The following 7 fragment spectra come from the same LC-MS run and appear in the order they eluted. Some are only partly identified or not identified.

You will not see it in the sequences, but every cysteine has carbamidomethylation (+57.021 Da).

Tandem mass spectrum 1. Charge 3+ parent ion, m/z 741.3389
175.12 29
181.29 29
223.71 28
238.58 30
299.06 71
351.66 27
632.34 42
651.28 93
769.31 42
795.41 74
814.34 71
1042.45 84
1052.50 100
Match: YRTDDYLDQPCYETINR (prob. 90%)
Peak assignments:
m/z 175.12: y1
m/z 632.34: y5
m/z 651.28: b5
m/z 795.41: y6
m/z 814.34: b6
m/z 1042.45: b8
m/z 1052.50: y8

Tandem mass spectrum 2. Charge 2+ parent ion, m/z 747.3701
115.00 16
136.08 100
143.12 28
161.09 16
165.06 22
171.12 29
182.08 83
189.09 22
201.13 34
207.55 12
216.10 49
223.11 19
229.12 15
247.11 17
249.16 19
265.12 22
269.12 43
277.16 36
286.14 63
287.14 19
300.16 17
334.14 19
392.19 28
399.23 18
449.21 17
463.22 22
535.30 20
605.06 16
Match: VADIYLASQYTSY (prob. 85%)
Peak assignments:
m/z 136.08: immonium Y
m/z 143.12: a2
m/z 161.09: internal-TS-28
m/z 171.12: b2
m/z 182.08: y1
m/z 189.09: internal-TS
m/z 201.13: internal-DI-28
m/z 216.10: internal-SQ
m/z 229.12: internal-DI
m/z 249.16: internal-IY-28
m/z 269.12: y2
m/z 277.16: internal-IY
m/z 286.14: b3
m/z 300.16: internal-ADI
m/z 392.19: internal-DIY
m/z 399.23: b4
m/z 463.22: internal-ADIY

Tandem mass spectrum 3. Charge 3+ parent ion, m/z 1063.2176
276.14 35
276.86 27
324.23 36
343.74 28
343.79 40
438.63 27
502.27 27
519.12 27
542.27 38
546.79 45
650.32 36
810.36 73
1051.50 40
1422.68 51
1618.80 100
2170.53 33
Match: PIIPSQSAASSAIAFQPVGTGGVQLCGGGSTGSK (prob. 60%)
Peak assignments:
m/z 324.23: b3
m/z 542.27: internal-PSQSAA
m/z 650.32: y8
m/z 1051.50: y11
m/z 1422.68: y16
m/z 1618.80: y18

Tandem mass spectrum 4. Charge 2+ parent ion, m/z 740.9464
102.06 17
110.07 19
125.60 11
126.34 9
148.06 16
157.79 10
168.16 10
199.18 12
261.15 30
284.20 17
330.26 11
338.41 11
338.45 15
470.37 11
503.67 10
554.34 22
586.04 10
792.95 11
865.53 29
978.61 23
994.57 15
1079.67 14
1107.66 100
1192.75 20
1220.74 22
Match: IGLVRPGTALELLE (prob. 90%)
Peak assignments:
m/z 102.06: immonium E
m/z 148.06: y1
m/z 261.15: y2
m/z 284.20: b3
m/z 554.34: b11^2
m/z 865.53: b9
m/z 978.61: b10
m/z 1079.67: a11
m/z 1107.66: b11
m/z 1192.75: a12
m/z 1220.74: b12

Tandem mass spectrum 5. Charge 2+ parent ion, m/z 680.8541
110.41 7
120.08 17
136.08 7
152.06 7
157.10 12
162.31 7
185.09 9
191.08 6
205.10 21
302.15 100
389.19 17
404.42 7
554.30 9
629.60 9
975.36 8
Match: ASPTQNLFLSPW (prob. 75%)
Peak assignments:
m/z 120.08: immonium F
m/z 205.10: y1
m/z 302.15: y2
m/z 389.19: y3

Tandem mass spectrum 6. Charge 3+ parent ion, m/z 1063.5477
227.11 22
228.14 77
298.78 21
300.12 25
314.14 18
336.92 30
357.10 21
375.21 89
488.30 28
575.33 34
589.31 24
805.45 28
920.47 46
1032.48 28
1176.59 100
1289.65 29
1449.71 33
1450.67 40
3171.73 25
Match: NIFLSPLSISTAFSM(ox)LCLGAQDSTLDEIK picked at isotope +1 (prob. 90%)
Peak assignments:
m/z 228.14: b2
m/z 375.21: b3
m/z 488.30: b4
m/z 575.33: b5
m/z 920.47: y8
m/z 1176.59: y11
m/z 1449.71: y13

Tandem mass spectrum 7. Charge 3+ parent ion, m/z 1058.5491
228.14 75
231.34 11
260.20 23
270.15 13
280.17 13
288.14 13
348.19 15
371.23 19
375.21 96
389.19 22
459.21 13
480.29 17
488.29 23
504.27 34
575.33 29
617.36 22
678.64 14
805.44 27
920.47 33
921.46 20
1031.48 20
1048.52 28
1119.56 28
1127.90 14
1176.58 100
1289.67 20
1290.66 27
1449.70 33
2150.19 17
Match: NIFLSPLSISTAFSMLCLGAQDSTLDEIK picked at isotope +2 (prob. 99%)
Peak assignments:
m/z 228.14: b2
m/z 260.20: y2
m/z 348.19: internal-FLS
m/z 371.23: y3-18
m/z 375.21: b3
m/z 459.21: internal-TLDE
m/z 488.29: b4
m/z 504.27: y4
m/z 575.33: b5
m/z 617.36: y5
m/z 805.44: y7
m/z 920.47: y8
m/z 1048.52: y9
m/z 1119.56: y10
m/z 1176.58: y11
m/z 1289.67: y12
m/z 1290.66: y12 iso1
m/z 1449.70: y13

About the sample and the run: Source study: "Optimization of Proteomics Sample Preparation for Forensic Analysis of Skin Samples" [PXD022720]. The biological material was derived from Homo sapiens. The study optimizes protein extraction and tryptic digestion of pooled human epidermal skin for forensic proteomics. Conditions compare surfactants (RapiGest vs ProteaseMAX, at two concentrations), digestion time (3 vs 16 hours) and digestion temperature (37 vs 50 °C). Recorded for this sample: material: epidermal skin (pooled from donors); extract: ProteaseMAX surfactant; time: 16 h trypsin digestion; digestion temperature: 37 °C. Proteolysis: trypsin. The instrument was Q Exactive.